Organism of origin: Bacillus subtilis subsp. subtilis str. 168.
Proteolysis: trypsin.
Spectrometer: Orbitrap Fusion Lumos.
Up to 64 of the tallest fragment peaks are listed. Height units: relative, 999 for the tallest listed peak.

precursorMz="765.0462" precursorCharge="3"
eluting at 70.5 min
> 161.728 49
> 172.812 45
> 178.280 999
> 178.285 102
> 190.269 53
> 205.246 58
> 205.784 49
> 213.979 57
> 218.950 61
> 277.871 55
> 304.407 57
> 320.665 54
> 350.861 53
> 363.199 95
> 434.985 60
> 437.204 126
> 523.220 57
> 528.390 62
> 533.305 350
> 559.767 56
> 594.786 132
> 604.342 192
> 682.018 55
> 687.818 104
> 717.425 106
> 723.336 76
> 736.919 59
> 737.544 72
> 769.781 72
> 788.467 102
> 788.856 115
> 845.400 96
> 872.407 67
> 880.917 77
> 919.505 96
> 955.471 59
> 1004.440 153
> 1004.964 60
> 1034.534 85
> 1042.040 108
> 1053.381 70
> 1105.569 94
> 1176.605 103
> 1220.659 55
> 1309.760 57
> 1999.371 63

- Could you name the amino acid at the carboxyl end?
  Arginine, written R.

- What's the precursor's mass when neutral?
  2292.117 Da [(m/z − 1.00728) × 3].

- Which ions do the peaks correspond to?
  * 363.199 = y3
* 533.305 = y5
* 604.342 = y6
* 717.425 = y7
* 788.467 = y8
* 919.505 = y9
* 1034.534 = y10
* 1105.569 = y11
* 1176.605 = y12
* 437.204 = b9++
* 1004.440 = b10
* 594.786 = b12++
* 687.818 = b14++
* 788.856 = b16++
* 845.400 = b17++
* 880.917 = b18++
* 872.407 = b18-NH3++

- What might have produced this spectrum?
  RNAMGASNAMIAADMALAGITSR
Assignment confidence: high